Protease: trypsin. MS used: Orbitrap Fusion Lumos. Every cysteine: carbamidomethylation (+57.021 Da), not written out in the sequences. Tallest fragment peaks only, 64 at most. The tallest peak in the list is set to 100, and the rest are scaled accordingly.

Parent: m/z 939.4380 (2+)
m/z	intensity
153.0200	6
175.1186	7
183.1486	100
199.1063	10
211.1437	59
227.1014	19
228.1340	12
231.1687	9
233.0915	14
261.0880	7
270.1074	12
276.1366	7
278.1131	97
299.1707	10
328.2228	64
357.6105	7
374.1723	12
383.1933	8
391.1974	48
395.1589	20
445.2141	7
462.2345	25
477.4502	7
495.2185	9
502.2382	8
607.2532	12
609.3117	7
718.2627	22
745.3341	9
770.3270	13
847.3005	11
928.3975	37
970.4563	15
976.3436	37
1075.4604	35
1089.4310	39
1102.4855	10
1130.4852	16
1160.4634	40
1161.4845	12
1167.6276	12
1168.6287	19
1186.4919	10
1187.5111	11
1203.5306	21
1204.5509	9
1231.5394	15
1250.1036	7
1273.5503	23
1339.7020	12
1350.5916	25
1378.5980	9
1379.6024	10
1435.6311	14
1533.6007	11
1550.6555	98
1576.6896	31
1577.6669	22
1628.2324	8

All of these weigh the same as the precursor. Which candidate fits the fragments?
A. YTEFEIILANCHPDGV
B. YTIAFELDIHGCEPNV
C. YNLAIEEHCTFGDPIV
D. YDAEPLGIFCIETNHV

(C)
b and y ions that find a matching peak: 0 for A, 0 for B, 11 for C and 0 for D.

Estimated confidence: 0.99
Peak labels: 231.1687 -> y2, 328.2228 -> y3, 278.1131 -> b2, 391.1974 -> b3, 462.2345 -> b4, 970.4563 -> b8, 1130.4852 -> b9, 1231.5394 -> b10, 1378.5980 -> b11, 1435.6311 -> b12, 1550.6555 -> b13, 261.0880 -> b2-NH3, 374.1723 -> b3-NH3, 270.1074 -> int(GDP), 299.1707 -> int(NLA), 383.1933 -> int(GDPI), 1379.6024 -> b11 iso1
Looks chimeric with: GLMPEFQFGTYSESER [z=2] - 175.1186 -> y1, 770.3270 -> y6, 928.3975 -> y8, 1075.4604 -> y9, 1203.5306 -> y10, 1350.5916 -> y11, 1576.6896 -> y13